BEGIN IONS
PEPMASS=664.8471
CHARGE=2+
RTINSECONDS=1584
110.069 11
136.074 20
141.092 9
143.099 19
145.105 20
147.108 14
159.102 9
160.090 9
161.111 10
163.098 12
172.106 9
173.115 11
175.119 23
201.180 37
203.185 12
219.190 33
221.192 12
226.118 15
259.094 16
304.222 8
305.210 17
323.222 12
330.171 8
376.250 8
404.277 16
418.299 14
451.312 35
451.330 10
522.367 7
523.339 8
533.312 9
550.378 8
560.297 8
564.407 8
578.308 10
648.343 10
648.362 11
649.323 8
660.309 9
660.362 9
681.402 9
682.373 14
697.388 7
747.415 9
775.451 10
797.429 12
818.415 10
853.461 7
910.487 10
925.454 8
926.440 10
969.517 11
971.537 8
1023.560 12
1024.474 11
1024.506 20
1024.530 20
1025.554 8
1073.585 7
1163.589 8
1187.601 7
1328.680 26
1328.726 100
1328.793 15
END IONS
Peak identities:
ion	m/z
y1 +R	175.12
y7	925.45
b1 +(+304.21)-V	404.28
b2 +E	533.31
b3 +D	648.34
b4 +V	747.42
b5 +Y	910.49
b6 +L	1023.56
prec	1328.73
Y immonium	136.07
cleaved tag	305.21
Sequence: (+304.21)-VEDVYLMR
P(correct): 90%
Modified residues: an iTRAQ 8-plex tag on the N-terminus
Formula: C52[13C]7H97N14[15N]O17S
Calculated mass: 1327.7113 Da
Precursor mass error: -23.8 ppm
Backbone bonds with an ion: 7 of 7
Neutral mass: 1327.680 Da

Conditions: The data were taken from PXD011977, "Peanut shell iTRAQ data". This sample is of Arachis hypogaea origin. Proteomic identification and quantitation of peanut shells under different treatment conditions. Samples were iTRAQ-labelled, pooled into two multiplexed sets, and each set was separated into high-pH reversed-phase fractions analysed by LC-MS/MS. Recorded for this sample: run type: fraction series; material: shell; extract: high-pH reversed-phase peptide fraction; itraq channels: mixed treatment conditions. The proteins had been digested by trypsin. Instrument: TripleTOF 5600.